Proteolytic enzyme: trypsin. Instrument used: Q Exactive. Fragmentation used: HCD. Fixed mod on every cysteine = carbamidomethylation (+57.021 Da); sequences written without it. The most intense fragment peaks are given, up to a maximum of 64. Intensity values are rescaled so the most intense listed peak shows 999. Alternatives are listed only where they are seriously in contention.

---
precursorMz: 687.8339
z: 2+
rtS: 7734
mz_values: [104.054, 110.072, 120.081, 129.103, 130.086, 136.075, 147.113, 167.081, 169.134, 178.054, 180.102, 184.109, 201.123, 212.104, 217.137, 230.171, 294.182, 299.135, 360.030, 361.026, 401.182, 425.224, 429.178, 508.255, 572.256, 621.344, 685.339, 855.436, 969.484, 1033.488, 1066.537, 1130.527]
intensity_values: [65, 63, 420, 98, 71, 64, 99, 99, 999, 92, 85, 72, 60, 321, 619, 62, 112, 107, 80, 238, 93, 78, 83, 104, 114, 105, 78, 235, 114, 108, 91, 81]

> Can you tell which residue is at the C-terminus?
That is lysine (K).

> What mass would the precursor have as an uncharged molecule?
Applying (m/z − 1.00728) × 2 yields 1373.653 Da.

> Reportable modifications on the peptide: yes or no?
Yes. What should be reported: oxidation on M8.

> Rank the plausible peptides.
IMPNSFIM(ox)MFK
Probability correct: 90%
Close rivals: IMPNSFIMM(ox)FK (prob. 5%)
Too few site-determining ions to place the modification firmly.

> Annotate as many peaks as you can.
a2 217.137, F immonium 120.081, y4 572.256, y8-CH4SO 969.484, y2 294.182, y8 1033.488, int PNS 299.135, y5-CH4SO 621.344, y1 147.113, y1-H2O 129.103, y9-CH4SO 1066.537, y9 1130.527, y3 425.224, y5 685.339, y1-NH3 130.086, M immonium 104.054

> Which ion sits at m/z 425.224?
The ion y3 accounts for m/z 425.224: the last 3 residues (MFK), charge 1+.

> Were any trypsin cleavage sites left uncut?
None.

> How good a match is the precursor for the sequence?
With a calculated m/z of 687.8346, the error comes to -1.0 ppm.